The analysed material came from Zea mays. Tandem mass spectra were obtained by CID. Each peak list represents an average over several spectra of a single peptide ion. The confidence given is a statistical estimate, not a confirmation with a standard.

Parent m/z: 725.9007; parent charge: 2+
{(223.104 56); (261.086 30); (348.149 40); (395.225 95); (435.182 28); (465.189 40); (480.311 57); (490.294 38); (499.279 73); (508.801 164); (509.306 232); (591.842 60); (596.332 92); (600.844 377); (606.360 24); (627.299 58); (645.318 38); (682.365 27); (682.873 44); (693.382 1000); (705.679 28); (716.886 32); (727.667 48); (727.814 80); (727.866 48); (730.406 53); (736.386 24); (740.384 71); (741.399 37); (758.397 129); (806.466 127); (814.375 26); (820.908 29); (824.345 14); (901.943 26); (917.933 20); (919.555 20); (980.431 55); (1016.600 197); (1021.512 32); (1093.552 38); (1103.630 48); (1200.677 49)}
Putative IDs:
#1 SYPSPLLPPPPASK, 0.99
Chemical formula: C69H107N15O19
Theoretical neutral mass: 1449.7868 Da
Explained intensity: 77%
Annotated peaks:
499.28 y5
596.33 y6
693.38 y7
806.47 y8
919.56 y9
1016.60 y10
508.80 y10++
1103.63 y11
1200.68 y12
600.84 y12++
682.37 y13++
348.15 b3
435.18 b4
645.32 b6
758.40 b7
395.23 y8-NH3++
591.84 y12-H2O++
627.30 b6-H2O
740.38 b7-H2O
223.10 a2
730.41 a7
716.89 p-H2O++
682.87 y13++ 13C
741.40 b7-H2O 13C